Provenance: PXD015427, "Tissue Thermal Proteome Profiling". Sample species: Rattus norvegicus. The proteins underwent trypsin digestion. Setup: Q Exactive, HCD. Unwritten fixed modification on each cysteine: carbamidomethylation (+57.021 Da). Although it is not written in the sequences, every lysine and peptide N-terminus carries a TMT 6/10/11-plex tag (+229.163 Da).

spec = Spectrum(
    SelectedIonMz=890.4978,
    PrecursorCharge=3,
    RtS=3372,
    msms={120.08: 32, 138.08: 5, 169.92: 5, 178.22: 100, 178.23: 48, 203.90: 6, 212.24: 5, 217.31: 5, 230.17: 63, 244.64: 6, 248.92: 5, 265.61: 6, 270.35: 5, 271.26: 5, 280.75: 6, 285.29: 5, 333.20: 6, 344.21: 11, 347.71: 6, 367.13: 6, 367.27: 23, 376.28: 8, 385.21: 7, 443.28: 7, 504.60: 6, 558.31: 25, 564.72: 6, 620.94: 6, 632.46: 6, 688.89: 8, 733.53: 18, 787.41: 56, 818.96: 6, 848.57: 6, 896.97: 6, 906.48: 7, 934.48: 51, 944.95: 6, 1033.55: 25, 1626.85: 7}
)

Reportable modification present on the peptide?
No, there is none to report.

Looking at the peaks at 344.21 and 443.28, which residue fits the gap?
Gap: 99.07 | Match: valine (V) | Residue mass: 99.07

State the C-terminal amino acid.
Lysine, written K.

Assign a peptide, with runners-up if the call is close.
{"NVDGTAFVIFGVQDEDKK": "99%"}

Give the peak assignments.
cleaved tag = 230.17, b6 = 787.41, b7 = 934.48, Imm-F = 120.08, b3 = 558.31, b8 = 1033.55, y2++ = 367.27, y2 = 733.53, b1 = 344.21, y1 = 376.28, y8++ = 688.89, b2 = 443.28, a7 = 906.48, y10++ = 818.96, y3 = 848.57

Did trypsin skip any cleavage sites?
1 found, after K17.